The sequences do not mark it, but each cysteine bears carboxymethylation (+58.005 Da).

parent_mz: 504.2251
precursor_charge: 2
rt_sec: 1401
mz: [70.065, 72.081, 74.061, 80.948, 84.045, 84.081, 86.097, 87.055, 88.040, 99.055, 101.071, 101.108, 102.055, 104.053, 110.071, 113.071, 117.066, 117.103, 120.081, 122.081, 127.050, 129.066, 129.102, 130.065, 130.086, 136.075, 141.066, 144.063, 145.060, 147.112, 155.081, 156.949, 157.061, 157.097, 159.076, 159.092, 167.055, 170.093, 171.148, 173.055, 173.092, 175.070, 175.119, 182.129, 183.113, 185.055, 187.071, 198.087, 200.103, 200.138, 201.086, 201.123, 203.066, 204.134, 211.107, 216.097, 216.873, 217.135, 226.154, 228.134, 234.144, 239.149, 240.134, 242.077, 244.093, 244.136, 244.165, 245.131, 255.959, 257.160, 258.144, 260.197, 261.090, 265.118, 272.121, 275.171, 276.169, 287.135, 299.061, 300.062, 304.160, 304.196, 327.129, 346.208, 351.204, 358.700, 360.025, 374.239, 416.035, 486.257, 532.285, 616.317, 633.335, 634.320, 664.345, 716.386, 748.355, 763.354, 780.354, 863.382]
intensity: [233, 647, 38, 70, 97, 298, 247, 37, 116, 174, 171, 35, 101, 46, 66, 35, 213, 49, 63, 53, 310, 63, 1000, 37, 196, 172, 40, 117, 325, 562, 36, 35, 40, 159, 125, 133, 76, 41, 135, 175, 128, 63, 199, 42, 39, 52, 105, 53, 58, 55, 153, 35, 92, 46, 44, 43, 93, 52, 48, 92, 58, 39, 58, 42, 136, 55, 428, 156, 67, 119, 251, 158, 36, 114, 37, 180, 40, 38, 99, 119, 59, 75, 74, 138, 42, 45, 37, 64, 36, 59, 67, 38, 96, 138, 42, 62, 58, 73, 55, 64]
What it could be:
  GSDDTWAQK, 0.99
Modifications: none
Calculated mass: 1006.4356 Da
Explained intensity: 39%
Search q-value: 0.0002
Source protein: Unconventional myosin-Va (MYO5A, A0A8I3WWH3)
Taxon: Callithrix jacchus
Observed mass: 1006.436 Da
Fragment annotation: 129.10 = y(1)-H2O+, 147.11 = y(1)+, 145.06 = b(2)+, 127.05 = b(2)-H2O+, 84.08 = immonium K-NH3, 258.14 = y(2)-NH3+, 117.07 = a(2)+, 130.09 = y(1)-NH3+, 275.17 = y(2)+, 101.07 = immonium Q, 346.21 = y(3)+, 159.09 = immonium W, 257.16 = y(2)-H2O+, 88.04 = immonium D, 84.05 = immonium Q-NH3, 633.34 = y(5)+, 532.29 = y(4)+, 863.38 = y(7)+, 748.36 = y(6)+, 242.08 = b(3)-H2O+, 74.06 = immonium T, 101.11 = immonium K

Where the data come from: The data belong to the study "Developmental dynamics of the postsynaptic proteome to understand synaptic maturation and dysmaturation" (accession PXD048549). The study covers Callithrix jacchus and Mus musculus. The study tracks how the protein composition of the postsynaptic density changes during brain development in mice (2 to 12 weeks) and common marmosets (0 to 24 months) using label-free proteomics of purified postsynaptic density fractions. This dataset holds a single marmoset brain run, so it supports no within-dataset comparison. Experimental condition: health: normal; time: adult; extract: postsynaptic density fraction. Enzymatic digestion was performed using trypsin. Precursors were fragmented using HCD; instrument: Q Exactive HF-X.